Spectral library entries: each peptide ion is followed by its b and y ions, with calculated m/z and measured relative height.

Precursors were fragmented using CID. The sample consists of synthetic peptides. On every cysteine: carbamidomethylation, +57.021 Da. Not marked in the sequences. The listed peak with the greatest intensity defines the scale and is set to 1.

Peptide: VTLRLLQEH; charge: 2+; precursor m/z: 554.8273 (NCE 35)
156.077(0.02) y1
201.123(0.02) b2
285.119(0.09) y2
398.227(0.03) y6++
413.178(0.07) y3
454.769(0.12) y7++
470.309(0.11) b4
477.293(0.03) b8++
505.293(0.16) y8++
526.262(0.16) y4
583.393(0.07) b5
639.346(0.07) y5
696.477(0.35) b6
795.447(0.05) y6
824.535(0.48) b7
908.531(0.07) y7
953.578(1.00) b8
1009.579(0.02) y8

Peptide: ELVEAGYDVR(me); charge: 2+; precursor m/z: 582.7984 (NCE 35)
189.135(0.15) y1
243.134(0.18) b2
288.203(0.18) y2
312.161(0.02) y5++
342.202(0.13) b3
403.230(0.45) y3
412.201(0.14) y7++
461.735(0.24) y8++
471.245(0.17) b4
518.277(0.06) y9++
542.282(0.26) b5
566.293(0.57) y4
599.304(0.04) b6
623.315(1.00) y5
694.352(0.60) y6
762.367(0.07) b7
823.394(0.54) y7
877.394(0.14) b8
922.463(0.27) y8
976.462(0.10) b9

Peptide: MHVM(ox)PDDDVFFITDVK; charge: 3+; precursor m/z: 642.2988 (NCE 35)
361.208(0.36) y3
435.242(0.55) y7++
462.256(0.36) y4
479.176(0.18) b8++
515.211(0.36) b4
528.710(0.82) b9++
542.290(0.27) y9++
575.340(0.64) y5
599.803(0.18) y10++
602.244(0.91) b10++
612.263(0.09) b5
675.778(0.64) b11++
705.843(0.09) y12++
722.408(0.82) y6
732.320(0.55) b12++
782.844(0.64) b13++
828.895(0.36) y14++
840.358(0.18) b14++
842.317(0.18) b7
869.477(1.00) y7
889.892(0.36) b15++
957.344(0.45) b8
1056.412(0.45) b9

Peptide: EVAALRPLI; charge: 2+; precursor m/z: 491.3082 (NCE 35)
229.118(0.08) b2
300.155(0.04) b3
342.239(0.36) y3
371.193(0.06) b4
377.253(0.14) y7++
425.761(0.04) b8++
498.340(1.00) y4
611.424(0.61) y5
640.378(0.11) b6
682.461(0.18) y6
753.498(0.35) y7
850.515(0.02) b8